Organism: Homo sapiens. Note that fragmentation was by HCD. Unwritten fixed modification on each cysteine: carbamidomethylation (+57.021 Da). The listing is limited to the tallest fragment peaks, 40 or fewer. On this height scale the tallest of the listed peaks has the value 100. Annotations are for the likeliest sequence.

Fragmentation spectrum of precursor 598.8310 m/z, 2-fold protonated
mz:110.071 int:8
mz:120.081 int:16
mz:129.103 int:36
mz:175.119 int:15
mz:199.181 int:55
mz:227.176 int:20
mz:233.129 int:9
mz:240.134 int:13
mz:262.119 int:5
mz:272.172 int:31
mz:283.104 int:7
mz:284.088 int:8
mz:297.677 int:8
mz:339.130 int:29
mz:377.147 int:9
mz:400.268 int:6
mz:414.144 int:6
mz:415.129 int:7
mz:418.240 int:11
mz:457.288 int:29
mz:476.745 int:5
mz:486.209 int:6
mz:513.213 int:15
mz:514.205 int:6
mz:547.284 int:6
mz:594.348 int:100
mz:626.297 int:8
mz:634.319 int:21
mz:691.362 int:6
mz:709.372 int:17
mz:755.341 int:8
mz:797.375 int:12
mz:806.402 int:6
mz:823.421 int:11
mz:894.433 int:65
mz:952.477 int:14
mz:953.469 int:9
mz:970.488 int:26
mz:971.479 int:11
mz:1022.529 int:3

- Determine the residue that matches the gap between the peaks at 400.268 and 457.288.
  The observed gap, 57.020, agrees with the residue mass of glycine (G), 57.021.

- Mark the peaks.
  {"175.119": "y1 +R", "272.172": "y2 +P", "400.268": "y3 +K", "457.288": "y4 +G", "594.348": "y5 +H", "297.677": "y5^2+", "709.372": "y6 +N[Deamidated]", "823.421": "y7 +N", "970.488": "y8 +F", "227.176": "b2 +LI", "953.469": "y8-NH3", "199.181": "a2", "262.119": "internal-FN", "377.147": "internal-FNN[Deamidated]", "514.205": "internal-FNN[Deamidated]H", "110.071": "immonium H", "120.081": "immonium F"}

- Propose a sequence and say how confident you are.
  - LIFNN[Deamidated]HGKPR - very high, 98%

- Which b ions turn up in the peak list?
  b2.

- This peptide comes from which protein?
  AP-3 complex subunit sigma-1 (AP3S1, Q92572), residues 6 to 15.

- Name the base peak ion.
  Peak at m/z 594.348, assigned y5: the last 5 residues (HGKPR), charge 1+.

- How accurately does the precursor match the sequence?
  Calculated m/z 598.8304 implies an error of +1.0 ppm.